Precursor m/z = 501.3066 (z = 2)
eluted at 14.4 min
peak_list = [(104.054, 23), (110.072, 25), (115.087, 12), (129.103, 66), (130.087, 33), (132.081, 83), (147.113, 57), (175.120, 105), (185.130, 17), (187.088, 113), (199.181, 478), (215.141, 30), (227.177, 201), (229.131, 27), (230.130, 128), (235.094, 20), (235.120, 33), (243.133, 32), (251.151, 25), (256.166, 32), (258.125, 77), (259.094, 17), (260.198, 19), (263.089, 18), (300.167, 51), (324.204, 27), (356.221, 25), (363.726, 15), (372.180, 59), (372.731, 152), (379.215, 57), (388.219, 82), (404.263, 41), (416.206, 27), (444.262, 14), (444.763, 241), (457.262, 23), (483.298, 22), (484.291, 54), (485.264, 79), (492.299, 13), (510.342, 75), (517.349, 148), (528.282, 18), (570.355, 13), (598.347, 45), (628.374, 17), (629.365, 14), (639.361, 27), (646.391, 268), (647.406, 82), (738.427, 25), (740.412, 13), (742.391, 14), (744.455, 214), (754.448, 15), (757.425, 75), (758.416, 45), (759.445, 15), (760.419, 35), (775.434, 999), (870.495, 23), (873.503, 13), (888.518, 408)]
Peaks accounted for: y6 (775.434), a2 (199.181), y7 (888.518), y5 (646.391), y7++ (444.763), b2 (227.177), y4 (517.349), y6++ (388.219), b4 (485.264), y6-H2O (757.425), y1-H2O (129.103), int(LEE) (372.180), y1 (147.113), y6-H2O++ (379.215), b5 (598.347), y3 (404.263), y1-NH3 (130.087), int(LE) (243.133), int(LE-CO) (215.141), b3 (356.221), int(EEIR) (528.282), int(EE) (259.094), y5-H2O (628.374), b6 (754.448), y5-NH3 (629.365), precursor-H2O++ (492.299), a5 (570.355)
What it could be:
#1 ILEEIRTK (prob. 99%)
Mods: none
Backbone bonds with an ion: 7 of 7
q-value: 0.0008
From protein: Threonine--tRNA ligase (thrS, A0A1M6F7E6)

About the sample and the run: Sample origin: Desulfofundulus sp. TPOSR. Recorded for this sample: strain: TPOSR (DSM 110707); genome: GCF_011393055.1; material: cells; treatment: lactate (20 mM) as electron donor; time: mid-exponential phase. Proteolysis was carried out with trypsin. Instrument: Orbitrap Exploris 480; fragmentation: HCD.